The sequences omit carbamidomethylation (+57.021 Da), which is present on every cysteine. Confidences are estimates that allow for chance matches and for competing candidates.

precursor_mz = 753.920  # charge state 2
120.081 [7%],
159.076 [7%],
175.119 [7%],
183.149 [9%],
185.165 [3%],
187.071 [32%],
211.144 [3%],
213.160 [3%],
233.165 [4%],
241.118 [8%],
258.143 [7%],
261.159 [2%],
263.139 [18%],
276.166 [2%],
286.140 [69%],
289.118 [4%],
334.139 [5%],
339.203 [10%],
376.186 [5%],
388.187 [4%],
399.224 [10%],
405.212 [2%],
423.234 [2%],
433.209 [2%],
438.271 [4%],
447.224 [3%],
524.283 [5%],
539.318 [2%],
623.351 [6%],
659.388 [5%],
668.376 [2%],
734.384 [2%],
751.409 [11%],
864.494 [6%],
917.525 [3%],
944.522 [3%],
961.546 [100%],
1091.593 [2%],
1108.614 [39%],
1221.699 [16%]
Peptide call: DAVLFPIQVTFTR
How sure: confident, 99%
Calculated mass: 1505.8242 Da; Share of listed intensity explained: 86%; Bonds covered: 11 of 12
Assignments:
120.081 [7%] (immonium F),
159.076 [7%] (a2),
175.119 [7%] (y1),
183.149 [9%] (internal PI-CO),
185.165 [3%] (internal VL-CO),
187.071 [32%] (b2),
211.144 [3%] (internal PI),
213.160 [3%] (internal VL),
233.165 [4%] (internal LF-CO),
241.118 [8%] (n/a),
258.143 [7%] (a3),
261.159 [2%] (internal LF),
263.139 [18%] (n/a),
276.166 [2%] (y2),
286.140 [69%] (b3),
289.118 [4%] (n/a),
334.139 [5%] (n/a),
339.203 [10%] (internal PIQ),
376.186 [5%] (n/a),
388.187 [4%] (n/a),
399.224 [10%] (b4),
405.212 [2%] (n/a),
423.234 [2%] (y3),
433.209 [2%] (n/a),
438.271 [4%] (internal PIQV),
447.224 [3%] (n/a),
524.283 [5%] (y4),
539.318 [2%] (internal PIQVT),
623.351 [6%] (y5),
659.388 [5%] (n/a),
668.376 [2%] (n/a),
734.384 [2%] (y6-NH3),
751.409 [11%] (y6),
864.494 [6%] (y7),
917.525 [3%] (n/a),
944.522 [3%] (y8-NH3),
961.546 [100%] (y8),
1091.593 [2%] (y9-NH3),
1108.614 [39%] (y9),
1221.699 [16%] (y10)

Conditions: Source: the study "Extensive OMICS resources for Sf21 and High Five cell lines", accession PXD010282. Species listed for the study: Spodoptera frugiperda and Trichoplusia ni. Sample details: strain: Sf21; material: cells; extract: tryptic peptides, high pH reversed-phase prefractionated; method: MaxQuant Andromeda peak list, HCD FTMS. The peptides come from proteins digested with trypsin. Multiply charged fragments may be listed at their singly charged m/z, since the data were charge-deconvoluted.